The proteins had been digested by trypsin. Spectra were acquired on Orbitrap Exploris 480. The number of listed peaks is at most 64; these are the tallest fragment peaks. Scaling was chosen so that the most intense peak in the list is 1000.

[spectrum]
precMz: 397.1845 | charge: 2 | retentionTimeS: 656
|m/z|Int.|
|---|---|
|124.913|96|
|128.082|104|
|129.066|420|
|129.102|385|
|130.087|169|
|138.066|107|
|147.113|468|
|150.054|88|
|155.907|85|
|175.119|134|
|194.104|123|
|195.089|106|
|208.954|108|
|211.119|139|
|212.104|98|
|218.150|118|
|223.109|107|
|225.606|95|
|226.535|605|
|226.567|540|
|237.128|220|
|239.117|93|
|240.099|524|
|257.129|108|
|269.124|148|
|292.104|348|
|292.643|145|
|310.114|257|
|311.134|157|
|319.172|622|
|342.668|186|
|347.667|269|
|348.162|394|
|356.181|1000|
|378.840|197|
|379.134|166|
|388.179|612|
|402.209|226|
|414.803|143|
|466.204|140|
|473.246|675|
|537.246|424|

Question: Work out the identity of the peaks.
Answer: 175.119 y(1) +R, 319.172 y(3) +GS, 466.204 y(4) +M(ox), 537.246 y(5) +A, 269.124 y(5)^2+, 257.129 b(2) +QQ, 402.209 y(4)-CH4SO, 473.246 y(5)-CH4SO, 237.128 y(5)-CH4SO^2+, 239.117 b(2)-H2O, 240.099 b(2)-NH3, 311.134 b(3)-NH3, 388.179 p-H2O^2+

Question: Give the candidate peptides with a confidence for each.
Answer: QQAM(ox)GSR
Probability: 95%

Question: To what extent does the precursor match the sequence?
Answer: theoretical_mz=397.1847; error=-0.5 ppm.